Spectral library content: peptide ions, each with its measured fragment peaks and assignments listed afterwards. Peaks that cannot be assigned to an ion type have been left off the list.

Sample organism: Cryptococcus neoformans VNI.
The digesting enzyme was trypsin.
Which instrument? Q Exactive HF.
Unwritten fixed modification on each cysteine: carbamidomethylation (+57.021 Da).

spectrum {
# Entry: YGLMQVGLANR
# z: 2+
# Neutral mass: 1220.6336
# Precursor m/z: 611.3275
ProductMz rel_int ion
72.081 275 immonium V
84.045 28 immonium Q-NH3
86.097 999 immonium L/I
101.071 59 immonium Q
104.053 42 immonium M
136.076 241 immonium Y
171.112 25 internal GL
175.119 66 y1
200.139 24 internal QV-CO
221.092 198 b2
228.134 42 internal QV
260.106 65 internal MQ
289.162 51 y2
302.153 25 internal GLM
334.176 401 b3
360.199 95 y3
373.190 27 internal LMQ
437.221 43 a4
465.217 52 b4
473.283 62 y4
530.304 561 y5
593.273 64 b5
629.373 253 y6
692.342 46 b6
757.432 192 y7
888.469 38 y8
}
Estimated probability: 90%

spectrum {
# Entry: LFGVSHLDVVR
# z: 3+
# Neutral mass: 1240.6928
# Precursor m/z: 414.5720
ProductMz rel_int ion
72.081 125 immonium V
86.097 999 immonium L/I
110.072 45 immonium H
120.081 454 immonium F
129.102 131 internal GV-CO
157.097 49 internal GV
158.092 10 y1-NH3
175.119 80 y1
197.103 15 internal SH-CO
201.123 34 internal LD-CO
205.097 36 internal FG
225.098 56 internal SH
229.118 25 internal LD
233.165 425 a2
244.129 14 internal GVS
261.160 72 b2
274.187 14 y2
304.165 12 internal FGV
338.181 10 internal SHL
369.716 82 y6^2
373.255 71 y3
381.188 33 internal GVSH
404.226 12 y7-H2O^2
462.767 19 y8^2
482.274 13 y9-H2O^2
488.282 94 y4
491.277 282 y9^2
564.811 157 y10^2
601.367 121 y5
738.425 37 y6
825.455 30 y7
}
Estimated probability: 99%

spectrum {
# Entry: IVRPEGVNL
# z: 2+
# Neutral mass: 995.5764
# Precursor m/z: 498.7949
ProductMz rel_int ion
70.066 119 immonium P
72.081 290 immonium V
84.045 18 immonium E-H2O
86.097 999 immonium L/I
87.056 153 immonium N
102.055 19 immonium E
132.102 187 y1
185.165 168 a2
213.160 83 b2
214.119 27 internal VN
227.102 28 internal PE
228.134 41 y2-H2O
229.118 169 y2-NH3
246.144 199 y2
369.260 113 b3
433.248 42 b8^2
433.740 49 y8-NH3^2
490.283 26 precursor-NH3^2
595.355 27 b5
628.328 43 y6
652.376 79 b6
723.451 47 a7
751.444 155 b7
784.433 36 y7
865.485 39 b8
866.473 48 y8-NH3
}
Estimated probability: 99%

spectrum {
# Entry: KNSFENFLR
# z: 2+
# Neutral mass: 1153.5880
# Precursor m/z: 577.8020
ProductMz rel_int ion
84.045 39 immonium E-H2O
84.081 999 immonium K-NH3
86.097 327 immonium L/I
87.056 30 immonium N
101.108 194 a1
102.055 30 immonium E
120.081 80 immonium F
158.092 25 y1-NH3
175.119 208 y1
225.134 29 b2-H2O
226.118 173 b2-NH3
243.145 123 b2
288.203 40 y2
313.149 28 b3-NH3
330.177 30 b3
435.271 35 y3
477.246 23 b4
549.314 89 y4
568.796 82 precursor-H2O^2
569.288 407 precursor-NH3^2
606.287 20 b5
678.359 65 y5
825.424 37 y6
912.459 52 y7
1026.499 43 y8
}
Estimated probability: 99%